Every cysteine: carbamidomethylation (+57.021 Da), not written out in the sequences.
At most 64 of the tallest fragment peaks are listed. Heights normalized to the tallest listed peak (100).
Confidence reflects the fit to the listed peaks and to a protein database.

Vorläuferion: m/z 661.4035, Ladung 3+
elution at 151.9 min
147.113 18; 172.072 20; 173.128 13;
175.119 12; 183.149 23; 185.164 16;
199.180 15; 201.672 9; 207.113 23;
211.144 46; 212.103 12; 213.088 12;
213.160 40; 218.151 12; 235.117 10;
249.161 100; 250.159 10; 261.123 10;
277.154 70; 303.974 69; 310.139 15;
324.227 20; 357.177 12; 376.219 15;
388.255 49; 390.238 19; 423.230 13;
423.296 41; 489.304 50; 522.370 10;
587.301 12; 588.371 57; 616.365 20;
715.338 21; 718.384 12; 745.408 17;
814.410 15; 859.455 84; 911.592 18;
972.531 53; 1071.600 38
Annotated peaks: 147.113 is y1, 183.149 is internal PL-CO, 185.164 is internal LV-CO, 211.144 is internal PL, 213.160 is internal LV, 218.151 is y2, 249.161 is a2, 277.154 is b2, 324.227 is internal PLI, 357.177 is internal INE, 388.255 is y4, 390.238 is b3, 423.296 is internal VPLI, 489.304 is b4, 588.371 is b5, 616.365 is y6, 745.408 is y7, 859.455 is y8, 911.592 is b8, 972.531 is y9, 1071.600 is y10
Suggested sequence: YILVVPLIVINELDGLAK (confident, 99%)
Chemical formula: C95H160N20O25 | Precursor mass error: +1.2 ppm | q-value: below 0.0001 | Organism: Homo sapiens | Neutral mass: 1981.189 Da

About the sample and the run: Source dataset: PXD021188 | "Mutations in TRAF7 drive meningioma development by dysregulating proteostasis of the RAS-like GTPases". The sample under study is from Homo sapiens. Tryptic digests of meningeal cells; about 3 µg peptides on an Ultimate 3000 RSLCnano with in-house C18 column and 140 min gradient, coupled to a Q Exactive HF; data-dependent top-16 acquisition, positive mode, HCD. Digested with trypsin. Instrument of acquisition: Q Exactive HF.